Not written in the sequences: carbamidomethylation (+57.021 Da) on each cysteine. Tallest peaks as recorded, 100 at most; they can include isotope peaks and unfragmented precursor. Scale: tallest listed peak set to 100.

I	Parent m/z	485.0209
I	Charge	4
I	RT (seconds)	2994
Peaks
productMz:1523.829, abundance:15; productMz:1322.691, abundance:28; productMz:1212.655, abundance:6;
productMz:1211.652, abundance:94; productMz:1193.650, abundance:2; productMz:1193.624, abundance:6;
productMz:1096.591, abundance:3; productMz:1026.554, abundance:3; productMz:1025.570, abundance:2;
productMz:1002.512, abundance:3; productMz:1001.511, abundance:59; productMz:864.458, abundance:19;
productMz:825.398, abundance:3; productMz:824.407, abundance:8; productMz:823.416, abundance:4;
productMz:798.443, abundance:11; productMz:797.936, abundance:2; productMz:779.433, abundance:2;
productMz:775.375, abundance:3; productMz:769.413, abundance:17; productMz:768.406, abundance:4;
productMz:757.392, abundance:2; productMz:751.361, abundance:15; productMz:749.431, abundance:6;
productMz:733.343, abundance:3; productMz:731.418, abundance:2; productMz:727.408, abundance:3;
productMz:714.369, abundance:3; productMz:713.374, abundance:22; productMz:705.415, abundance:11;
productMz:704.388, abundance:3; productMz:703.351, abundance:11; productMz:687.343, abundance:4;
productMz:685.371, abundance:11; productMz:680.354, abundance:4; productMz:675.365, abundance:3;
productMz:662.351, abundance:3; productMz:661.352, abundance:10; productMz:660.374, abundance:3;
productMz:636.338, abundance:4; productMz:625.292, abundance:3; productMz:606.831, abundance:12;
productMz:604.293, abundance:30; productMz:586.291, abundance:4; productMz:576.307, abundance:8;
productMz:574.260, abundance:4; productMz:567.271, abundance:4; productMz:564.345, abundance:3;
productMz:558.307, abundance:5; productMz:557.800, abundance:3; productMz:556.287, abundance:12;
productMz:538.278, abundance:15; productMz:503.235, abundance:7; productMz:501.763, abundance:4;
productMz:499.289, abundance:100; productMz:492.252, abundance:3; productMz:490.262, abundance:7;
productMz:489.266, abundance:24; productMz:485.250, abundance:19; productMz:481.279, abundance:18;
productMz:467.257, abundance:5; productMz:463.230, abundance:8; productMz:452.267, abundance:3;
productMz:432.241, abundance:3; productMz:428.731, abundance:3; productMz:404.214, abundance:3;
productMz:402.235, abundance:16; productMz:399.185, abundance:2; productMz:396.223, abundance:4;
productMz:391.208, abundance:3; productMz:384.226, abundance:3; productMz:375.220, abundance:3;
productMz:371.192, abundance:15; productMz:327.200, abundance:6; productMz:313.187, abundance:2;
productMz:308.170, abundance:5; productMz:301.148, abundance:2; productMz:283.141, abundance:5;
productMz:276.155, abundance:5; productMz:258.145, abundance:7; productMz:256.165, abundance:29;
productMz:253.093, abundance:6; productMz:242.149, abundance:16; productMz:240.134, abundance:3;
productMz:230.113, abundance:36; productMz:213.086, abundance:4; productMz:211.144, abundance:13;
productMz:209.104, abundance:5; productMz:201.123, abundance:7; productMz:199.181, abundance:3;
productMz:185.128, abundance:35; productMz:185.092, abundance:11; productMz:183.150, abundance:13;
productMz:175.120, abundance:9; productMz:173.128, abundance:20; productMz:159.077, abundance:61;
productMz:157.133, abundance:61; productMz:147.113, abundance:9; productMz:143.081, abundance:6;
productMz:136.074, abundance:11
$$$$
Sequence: SAALAALQPIHDLHPPGTK - 99%
Elemental formula: C87H141N25O25; Intensity explained: 63%; Bond coverage: 13 of 18; Organism: Sordaria macrospora; Neutral mass: 1936.054 Da
Ion assignments: 143.081 is int AA, 147.113 is y1, 157.133 is int AL-CO, 159.077 is b2, 183.150 is int PI-CO, 185.128 is int AL, 211.144 is int PI, 230.113 is b3, 242.149 is int LQ, 253.093 is int HD, 256.165 is int AAL, 313.187 is int ALQ, 327.200 is int AALA, 375.220 is y7^2, 384.226 is y4-H2O, 396.223 is b5-H2O, 402.235 is y4, 463.230 is int PIHD, 467.257 is b6-H2O, 481.279 is y5-H2O, 492.252 is y9-H2O^2, 499.289 is y5, 503.235 is int HDLH, 557.800 is y10^2, 636.338 is y6, 661.352 is y12-H2O^2, 713.374 is int PIHDLH, 731.418 is y7-H2O, 749.431 is y7, 797.936 is y15^2, 864.458 is y8, 1001.511 is y9, 1002.512 is y9+i, 1096.591 is y10-H2O, 1193.650 is y11-H2O, 1211.652 is y11, 1212.655 is y11+i, 1322.691 is y12-NH3, 1523.829 is y14

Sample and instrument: The sample was prepared from Sordaria macrospora. Conditions of this sample: strain: R19027 (wild type); genotype: wild type; genome: PRJNA391581; material: mycelium; time: 7 days; medium: BMM liquid medium; method: trypsin digestion, pH 8. The protease used was trypsin.